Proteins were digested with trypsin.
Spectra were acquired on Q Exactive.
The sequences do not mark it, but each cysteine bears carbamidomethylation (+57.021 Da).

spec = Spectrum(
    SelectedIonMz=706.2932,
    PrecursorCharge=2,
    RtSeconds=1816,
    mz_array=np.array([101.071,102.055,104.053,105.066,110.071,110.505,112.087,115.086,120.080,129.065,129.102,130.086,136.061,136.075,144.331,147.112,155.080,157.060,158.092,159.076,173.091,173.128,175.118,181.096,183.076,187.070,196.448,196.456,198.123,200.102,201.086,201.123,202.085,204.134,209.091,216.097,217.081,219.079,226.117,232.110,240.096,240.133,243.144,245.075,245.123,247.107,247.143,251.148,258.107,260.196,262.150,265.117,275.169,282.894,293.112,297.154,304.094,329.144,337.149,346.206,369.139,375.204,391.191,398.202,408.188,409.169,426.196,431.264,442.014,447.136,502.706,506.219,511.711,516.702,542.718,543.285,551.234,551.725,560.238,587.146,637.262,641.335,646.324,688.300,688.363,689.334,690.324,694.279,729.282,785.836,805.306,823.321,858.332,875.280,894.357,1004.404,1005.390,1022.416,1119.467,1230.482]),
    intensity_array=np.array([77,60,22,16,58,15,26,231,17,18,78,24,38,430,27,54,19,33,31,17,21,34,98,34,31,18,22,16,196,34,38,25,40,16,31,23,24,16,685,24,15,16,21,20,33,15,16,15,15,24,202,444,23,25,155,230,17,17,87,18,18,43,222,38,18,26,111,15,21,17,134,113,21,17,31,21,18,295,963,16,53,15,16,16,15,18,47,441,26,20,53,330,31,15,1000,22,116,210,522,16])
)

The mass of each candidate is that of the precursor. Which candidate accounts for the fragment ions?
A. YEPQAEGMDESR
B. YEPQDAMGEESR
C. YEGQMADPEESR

Option A.

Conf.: 99%
Assignments: 175.118: y1; 262.150: y2; 391.191: y3; 506.219: y4; 637.262: y5; 694.279: y6; 823.321: y7; 894.357: y8; 1022.416: y9; 511.711: y9^2; 1119.467: y10; 560.238: y10^2; 293.112: b2; 158.092: y1-17; 245.123: y2-17; 805.306: y7-18; 1004.404: y9-18; 1005.390: y9-17; 502.706: y9-18^2; 551.234: y10-18^2; 551.725: y10-17^2; 265.117: a2; 159.076: int(EG-28); 173.091: int(AE-28); 183.076: int(AE-18); 187.070: int(EG); 198.123: int(PQ-28); 200.102: int(QA); 201.086: int(AE); 217.081: int(ES); 226.117: int(PQ); 240.096: int(AEG-18); 245.075: int(DE); 258.107: int(AEG); 297.154: int(PQA); 304.094: int(GMD); 329.144: int(QAE); 426.196: int(EPQA); 101.071: Q immonium; 102.055: E immonium; 104.053: M immonium; 112.087: R-17 immonium; 136.075: Y immonium